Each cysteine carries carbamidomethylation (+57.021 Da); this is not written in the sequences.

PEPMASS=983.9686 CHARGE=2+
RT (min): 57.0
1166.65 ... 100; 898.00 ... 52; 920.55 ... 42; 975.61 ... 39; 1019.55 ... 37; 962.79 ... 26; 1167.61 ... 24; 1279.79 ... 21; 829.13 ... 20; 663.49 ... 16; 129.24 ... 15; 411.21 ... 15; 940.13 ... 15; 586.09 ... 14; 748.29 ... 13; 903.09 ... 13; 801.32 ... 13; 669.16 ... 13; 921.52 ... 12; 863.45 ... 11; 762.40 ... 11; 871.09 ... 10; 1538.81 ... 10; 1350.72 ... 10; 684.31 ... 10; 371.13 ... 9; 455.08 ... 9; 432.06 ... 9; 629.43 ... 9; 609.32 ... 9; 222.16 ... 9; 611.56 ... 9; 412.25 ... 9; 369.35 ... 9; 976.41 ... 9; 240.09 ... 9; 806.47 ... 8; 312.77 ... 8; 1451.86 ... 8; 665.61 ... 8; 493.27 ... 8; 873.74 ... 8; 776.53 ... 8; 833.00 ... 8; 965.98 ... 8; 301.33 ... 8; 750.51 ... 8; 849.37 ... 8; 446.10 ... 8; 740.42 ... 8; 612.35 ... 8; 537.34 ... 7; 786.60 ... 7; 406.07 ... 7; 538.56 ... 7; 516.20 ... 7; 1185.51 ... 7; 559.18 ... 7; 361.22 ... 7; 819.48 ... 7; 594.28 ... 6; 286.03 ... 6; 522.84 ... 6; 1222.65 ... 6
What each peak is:
ion	m/z
y3+	361.22
y8+	806.47
y9+	863.45
y10+	920.55
y11+	1019.55
y12+	1166.65
y13+	1279.79
y14+	1350.72
y15+	1451.86
y16+	1538.81
y18++	898.00
b2+	301.33
b4+	516.20
b3-H2O+	411.21
y10+ isotope	921.52
y12+ isotope	1167.61
Candidate: (carb)-EKQSTAIFVGGGDMAAGER, possible; alternatively EK(carb)QSTAIFVGGGDMAAGER, unlikely
Neutral mass: 1965.923 Da

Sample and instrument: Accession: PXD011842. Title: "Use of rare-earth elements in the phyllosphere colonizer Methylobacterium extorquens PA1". organism=Methylorubrum extorquens PA1. Sample details: strain: PA1; material: bacterial cells. Proteins were cut into peptides with trypsin. These are HCD spectra acquired on Orbitrap Fusion. The fragment scans are low resolution (about ±0.5 m/z).